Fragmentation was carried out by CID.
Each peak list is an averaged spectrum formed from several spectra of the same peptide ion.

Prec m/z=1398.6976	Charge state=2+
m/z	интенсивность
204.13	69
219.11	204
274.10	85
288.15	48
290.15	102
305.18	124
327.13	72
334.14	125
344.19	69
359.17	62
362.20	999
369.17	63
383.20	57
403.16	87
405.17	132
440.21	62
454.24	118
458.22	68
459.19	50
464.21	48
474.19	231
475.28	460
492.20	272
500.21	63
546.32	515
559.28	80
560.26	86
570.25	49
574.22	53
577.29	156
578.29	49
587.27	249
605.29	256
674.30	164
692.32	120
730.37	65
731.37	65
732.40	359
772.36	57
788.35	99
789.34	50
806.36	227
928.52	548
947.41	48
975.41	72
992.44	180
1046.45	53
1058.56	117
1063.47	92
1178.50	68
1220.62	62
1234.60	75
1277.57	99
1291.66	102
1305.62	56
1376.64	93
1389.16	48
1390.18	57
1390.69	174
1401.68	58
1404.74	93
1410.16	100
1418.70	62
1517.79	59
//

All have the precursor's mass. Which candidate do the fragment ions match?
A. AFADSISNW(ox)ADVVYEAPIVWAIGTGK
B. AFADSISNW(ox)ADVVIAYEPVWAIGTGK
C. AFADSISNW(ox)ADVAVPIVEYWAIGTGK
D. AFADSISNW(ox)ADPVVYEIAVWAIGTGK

B, i.e. AFADSISNW(ox)ADVVIAYEPVWAIGTGK.

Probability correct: 0.95
Ions assigned: y4 = 362.20, y9 = 928.52, y6 = 546.32, y5 = 475.28, y7 = 732.40, b5 = 492.20, b6 = 605.29, b6-H2O = 587.27, b5-H2O = 474.19, b8 = 806.36, b2 = 219.11, precursor-NH3(2+)+i = 1390.69, b7-H2O = 674.30, a6 = 577.29, b4 = 405.17, int(FAD) = 334.14, y3 = 305.18, b7 = 692.32, int(PVWA) = 454.24, y12 = 1291.66, b3 = 290.15, b8-H2O = 788.35, y13 = 1404.74, int(ADS) = 274.10, y2 = 204.13, y4-H2O = 344.19, y11 = 1220.62, int(PVW) = 383.20, precursor-NH3(2+) = 1390.18, b8-NH3 = 789.34, a6+i = 578.29, y3-NH3 = 288.15, a5 = 464.21